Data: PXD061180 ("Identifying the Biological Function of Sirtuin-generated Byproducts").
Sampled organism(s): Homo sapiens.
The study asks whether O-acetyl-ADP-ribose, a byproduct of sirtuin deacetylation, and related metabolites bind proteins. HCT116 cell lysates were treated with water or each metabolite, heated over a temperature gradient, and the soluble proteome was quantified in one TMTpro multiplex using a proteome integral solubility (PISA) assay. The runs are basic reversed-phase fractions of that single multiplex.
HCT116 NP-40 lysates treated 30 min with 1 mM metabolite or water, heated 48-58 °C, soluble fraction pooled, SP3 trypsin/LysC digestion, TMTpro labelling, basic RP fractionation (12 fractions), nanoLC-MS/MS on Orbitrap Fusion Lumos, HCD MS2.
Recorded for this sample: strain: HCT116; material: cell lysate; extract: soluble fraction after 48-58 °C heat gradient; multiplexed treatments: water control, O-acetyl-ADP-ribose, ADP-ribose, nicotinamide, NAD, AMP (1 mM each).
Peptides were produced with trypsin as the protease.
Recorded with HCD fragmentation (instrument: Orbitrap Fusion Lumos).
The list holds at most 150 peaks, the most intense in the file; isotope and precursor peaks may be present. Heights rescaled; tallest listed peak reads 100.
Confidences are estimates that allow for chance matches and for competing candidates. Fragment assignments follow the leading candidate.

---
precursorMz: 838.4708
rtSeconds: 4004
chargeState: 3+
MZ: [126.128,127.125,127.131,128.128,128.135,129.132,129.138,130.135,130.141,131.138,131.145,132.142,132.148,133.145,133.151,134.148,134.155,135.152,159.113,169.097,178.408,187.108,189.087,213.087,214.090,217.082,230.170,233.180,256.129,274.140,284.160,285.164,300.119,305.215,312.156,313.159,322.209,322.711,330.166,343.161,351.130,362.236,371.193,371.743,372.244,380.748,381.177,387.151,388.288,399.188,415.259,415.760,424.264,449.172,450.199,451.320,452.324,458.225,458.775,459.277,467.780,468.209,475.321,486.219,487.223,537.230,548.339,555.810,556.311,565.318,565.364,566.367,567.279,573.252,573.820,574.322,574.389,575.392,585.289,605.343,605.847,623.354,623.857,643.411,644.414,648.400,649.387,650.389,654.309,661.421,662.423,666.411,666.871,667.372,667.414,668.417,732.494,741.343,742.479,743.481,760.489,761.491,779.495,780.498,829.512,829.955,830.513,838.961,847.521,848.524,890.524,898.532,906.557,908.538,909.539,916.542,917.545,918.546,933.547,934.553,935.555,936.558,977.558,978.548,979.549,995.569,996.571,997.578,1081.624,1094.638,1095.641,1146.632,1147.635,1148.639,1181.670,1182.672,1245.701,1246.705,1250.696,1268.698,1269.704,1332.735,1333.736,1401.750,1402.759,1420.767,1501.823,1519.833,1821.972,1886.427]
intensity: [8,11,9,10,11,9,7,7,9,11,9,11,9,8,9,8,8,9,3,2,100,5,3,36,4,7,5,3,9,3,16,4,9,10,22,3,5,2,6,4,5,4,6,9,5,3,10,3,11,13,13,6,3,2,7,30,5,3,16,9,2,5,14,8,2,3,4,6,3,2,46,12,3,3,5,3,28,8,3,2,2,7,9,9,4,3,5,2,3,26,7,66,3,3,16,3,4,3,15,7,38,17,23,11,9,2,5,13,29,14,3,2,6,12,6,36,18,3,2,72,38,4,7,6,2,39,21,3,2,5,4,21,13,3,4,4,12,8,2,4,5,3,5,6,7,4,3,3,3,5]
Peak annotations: 126.128 tag reporter, 127.125 tag reporter, 127.131 tag reporter, 128.128 tag reporter, 128.135 tag reporter, 129.132 tag reporter, 129.138 tag reporter, 130.135 tag reporter, 130.141 tag reporter, 131.138 tag reporter, 131.145 tag reporter, 132.142 tag reporter, 132.148 tag reporter, 133.145 tag reporter, 133.151 tag reporter, 134.148 tag reporter, 134.155 tag reporter, 135.152 tag reporter, 159.113 VS-CO internal, 169.097 VS-H2O internal, 187.108 VS internal, 189.087 SE-CO internal, 213.087 PD internal, 214.090 PD internal iso1, 217.082 SE internal, 256.129 SVS-H2O internal, 274.140 SVS internal, 300.119 SPD internal, 305.215 tag ion, 312.156 PDV internal, 313.159 PDV internal iso1, 330.166 SEL internal, 362.236 b1, 371.193 VSSP internal, 387.151 SSPD internal, 399.188 SPDV internal, 451.320 y1, 452.324 y1 iso1, 458.225 ELTN internal, 475.321 b2, 486.219 PDVSS internal, 487.223 PDVSS internal iso1, 548.339 y2-NH3, 565.364 y2, 566.367 y2 iso1, 574.389 b3, 575.392 b3 iso1, 585.289 PDVSSV internal, 643.411 b4-H2O, 644.414 b4-H2O iso1, 648.400 y3-H2O, 649.387 y3-NH3, 650.389 y3-NH3 iso1, 661.421 b4, 662.423 b4 iso1, 666.411 y3, 667.414 y3 iso1, 668.417 y3 iso2, 732.494 a5, 742.479 b5-H2O, 743.481 b5-H2O iso1, 760.489 b5, 761.491 b5 iso1, 779.495 y4, 780.498 y4 iso1, 829.512 b6-H2O, 830.513 b6-H2O iso1, 847.521 b6, 848.524 b6 iso1, 890.524 y5-H2O, 906.557 a7, 908.538 y5, 909.539 y5 iso1, 916.542 b7-H2O, 917.545 b7-H2O iso1, 918.546 b7-H2O iso2, 934.553 b7, 935.555 b7 iso1, 936.558 b7 iso2, 977.558 y6-H2O, 978.548 y6-NH3, 979.549 y6-NH3 iso1, 995.569 y6, 996.571 y6 iso1, 997.578 y6 iso2, 1094.638 y7, 1095.641 y7 iso1, 1146.632 b9, 1147.635 b9 iso1, 1148.639 b9 iso2, 1181.670 y8, 1182.672 y8 iso1, 1245.701 b10, 1246.705 b10 iso1, 1250.696 y9-H2O, 1268.698 y9, 1269.704 y9 iso1, 1332.735 b11, 1333.736 b11 iso1, 1401.750 b12-H2O, 1402.759 b12-H2O iso1
Suggested sequence: [+304.2071]-GIVSVSSPDVSSVSELTNK[+304.2071]
Probability correct: 99%
Competing matches: none close
Elemental formula: C96[13C]14H187N23[15N]4O38
Monoisotopic mass: 2512.3881 Da
Explained intensity: 77%
Bond coverage: 17 of 18
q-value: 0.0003
Neutral mass: 2512.391 Da